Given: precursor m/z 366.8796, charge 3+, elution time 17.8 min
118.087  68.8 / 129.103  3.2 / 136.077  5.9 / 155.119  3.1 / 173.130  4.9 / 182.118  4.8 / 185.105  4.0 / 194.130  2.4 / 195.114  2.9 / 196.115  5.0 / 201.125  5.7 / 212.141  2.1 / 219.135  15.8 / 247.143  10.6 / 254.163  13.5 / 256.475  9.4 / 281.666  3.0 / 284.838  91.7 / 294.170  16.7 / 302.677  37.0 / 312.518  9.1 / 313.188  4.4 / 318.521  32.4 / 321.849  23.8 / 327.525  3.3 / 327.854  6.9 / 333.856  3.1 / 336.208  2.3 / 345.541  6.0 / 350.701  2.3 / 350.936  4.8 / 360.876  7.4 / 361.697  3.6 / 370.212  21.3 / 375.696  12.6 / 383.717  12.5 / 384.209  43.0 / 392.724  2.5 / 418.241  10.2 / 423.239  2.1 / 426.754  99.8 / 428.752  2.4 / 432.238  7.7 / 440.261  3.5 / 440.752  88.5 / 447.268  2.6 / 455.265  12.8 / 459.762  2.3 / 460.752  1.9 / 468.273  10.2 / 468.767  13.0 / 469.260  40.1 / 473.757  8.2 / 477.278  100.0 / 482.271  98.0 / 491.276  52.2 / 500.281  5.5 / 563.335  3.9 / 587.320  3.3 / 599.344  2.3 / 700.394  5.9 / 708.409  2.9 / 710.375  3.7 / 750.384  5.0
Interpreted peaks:
* 477.28 = y4-18
* 482.27 = b8-18^2
* 440.75 = b7^2
* 118.09 = y1
* 491.28 = b8^2
* 384.21 = b6^2
* 302.68 = b5^2
* 294.17 = RH internal
* 219.14 = y2
* 254.16 = b2
* 375.70 = b6-17^2
* 432.24 = b7-17^2
* 360.88 = precursor-18^3
* 136.08 = Y immonium
* 201.13 = y2-18
* 196.12 = b3^2
* 750.38 = b6-17
* 587.32 = b5-17
* 708.41 = y6
* 423.24 = y7^2
Interpretation: PRHGRYLTV, probability 0.99
Modifications: none
Calculated monoisotopic mass: 1097.6094 Da
Mass error: +6.9 ppm
Backbone bonds with an ion: 6 of 8
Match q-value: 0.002
Measured neutral mass: 1097.617 Da
Order not shown by the fragments: P1-R2, G4-R5

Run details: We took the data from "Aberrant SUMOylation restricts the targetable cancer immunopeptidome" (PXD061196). The biological source of the sample is Homo sapiens. The sample: strain: Karpas-1106P; material: cells (cell line); health: primary mediastinal large B-cell lymphoma; extract: HLA class-I bound peptides (W6/32 immunopurification). Undigested sample; no protease applied. Precursors were fragmented using HCD; instrument: Q Exactive.